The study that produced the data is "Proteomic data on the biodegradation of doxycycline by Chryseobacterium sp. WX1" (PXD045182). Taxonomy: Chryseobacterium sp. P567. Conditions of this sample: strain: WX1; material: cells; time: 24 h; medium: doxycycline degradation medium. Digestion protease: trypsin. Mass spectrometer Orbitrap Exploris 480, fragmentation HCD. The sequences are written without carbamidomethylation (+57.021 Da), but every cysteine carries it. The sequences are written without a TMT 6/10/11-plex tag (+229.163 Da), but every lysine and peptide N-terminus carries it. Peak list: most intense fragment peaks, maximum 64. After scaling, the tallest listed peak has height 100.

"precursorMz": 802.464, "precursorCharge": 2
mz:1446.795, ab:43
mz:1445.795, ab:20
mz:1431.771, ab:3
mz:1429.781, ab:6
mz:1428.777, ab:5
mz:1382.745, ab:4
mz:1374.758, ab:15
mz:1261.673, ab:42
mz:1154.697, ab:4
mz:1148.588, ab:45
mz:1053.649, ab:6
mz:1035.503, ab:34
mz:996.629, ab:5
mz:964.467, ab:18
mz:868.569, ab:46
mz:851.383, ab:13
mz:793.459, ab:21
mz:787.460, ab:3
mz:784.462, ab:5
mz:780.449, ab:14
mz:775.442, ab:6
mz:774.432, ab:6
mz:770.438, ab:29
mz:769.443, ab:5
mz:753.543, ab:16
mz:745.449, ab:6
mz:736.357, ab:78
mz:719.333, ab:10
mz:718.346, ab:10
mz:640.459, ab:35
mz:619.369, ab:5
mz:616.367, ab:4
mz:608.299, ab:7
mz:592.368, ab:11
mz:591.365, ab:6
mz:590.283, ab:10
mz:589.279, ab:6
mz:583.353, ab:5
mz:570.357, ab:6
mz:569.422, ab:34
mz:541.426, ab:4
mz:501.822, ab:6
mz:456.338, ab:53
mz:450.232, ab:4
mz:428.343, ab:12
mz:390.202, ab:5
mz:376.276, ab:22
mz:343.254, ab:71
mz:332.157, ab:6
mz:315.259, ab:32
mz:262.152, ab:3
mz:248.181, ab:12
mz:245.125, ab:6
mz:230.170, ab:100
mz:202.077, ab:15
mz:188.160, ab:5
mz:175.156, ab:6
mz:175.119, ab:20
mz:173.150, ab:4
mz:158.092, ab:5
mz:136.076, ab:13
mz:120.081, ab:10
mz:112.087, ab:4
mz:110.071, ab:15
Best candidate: LILALDQGTTSSR (confident)
Modified residues: only the fixed ones; Formula: C66[13C]4H123N18[15N]O23; Monoisotopic mass: 1602.9144 Da; Matched intensity: 70%; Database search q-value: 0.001; Observed mass: 1602.913 Da; Residues the ladder does not order: T10-S11
Assigned peaks:
intact tag	230.170
y7	736.357
b1	343.254
b2	456.338
b6	868.569
y11	1148.588
y12	1261.673
b4	640.459
y10	1035.503
b3	569.422
a1	315.259
p-H2O++	793.459
y1	175.119
y9	964.467
b5	753.543
y8	851.383
a2	428.343
y6-H2O	590.283
y7-H2O	718.346
y7-NH3	719.333
y6	608.299
y3-NH3	332.157
b8	1053.649
y2-NH3	245.125
b7	996.629
y1-NH3	158.092
a3	541.426
imm R-NH3	112.087
y4	450.232
b9	1154.697
y2	262.152